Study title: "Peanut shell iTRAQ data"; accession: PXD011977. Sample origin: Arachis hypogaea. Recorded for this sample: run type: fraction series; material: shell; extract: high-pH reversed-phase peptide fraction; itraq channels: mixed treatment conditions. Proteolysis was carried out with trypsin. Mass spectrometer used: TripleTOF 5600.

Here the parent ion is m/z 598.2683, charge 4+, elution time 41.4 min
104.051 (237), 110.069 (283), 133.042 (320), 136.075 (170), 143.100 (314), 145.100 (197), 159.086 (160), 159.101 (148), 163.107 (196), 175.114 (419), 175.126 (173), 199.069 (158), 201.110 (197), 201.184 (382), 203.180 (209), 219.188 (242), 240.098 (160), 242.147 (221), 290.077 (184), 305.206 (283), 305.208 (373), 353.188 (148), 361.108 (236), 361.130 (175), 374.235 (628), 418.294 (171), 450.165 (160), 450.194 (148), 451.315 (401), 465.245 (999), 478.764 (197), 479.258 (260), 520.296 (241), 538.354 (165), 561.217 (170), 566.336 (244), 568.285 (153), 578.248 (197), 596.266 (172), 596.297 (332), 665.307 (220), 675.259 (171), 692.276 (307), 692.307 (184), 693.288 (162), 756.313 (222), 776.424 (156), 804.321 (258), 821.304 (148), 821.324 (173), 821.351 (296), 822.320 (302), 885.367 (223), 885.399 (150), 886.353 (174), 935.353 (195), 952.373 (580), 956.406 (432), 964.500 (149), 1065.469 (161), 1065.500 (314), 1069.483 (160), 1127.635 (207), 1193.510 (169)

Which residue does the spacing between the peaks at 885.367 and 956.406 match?
Measured gap 71.039 versus residue mass 71.037: a match to alanine (A).

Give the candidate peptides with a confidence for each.
1. [iTRAQ8plex]-C[Carbamidomethyl]MC[Carbamidomethyl]EALQQIMENQC[Carbamidomethyl]DR, probability 0.99

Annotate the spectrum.
* 104.051 = immonium M
* 465.245 = b1
* 561.217 = y4-NH3
* 568.285 = a2
* 675.259 = y5-NH3
* 692.276 = y5
* 756.313 = b3
* 821.324 = y6
* 885.367 = b4
* 935.353 = y7-NH3
* 952.373 = y7
* 956.406 = b5
* 1069.483 = b6
* 1193.510 = y9

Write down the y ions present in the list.
y5, y6, y7 and y9.

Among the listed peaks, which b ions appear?
b1, b3, b4, b5 and b6.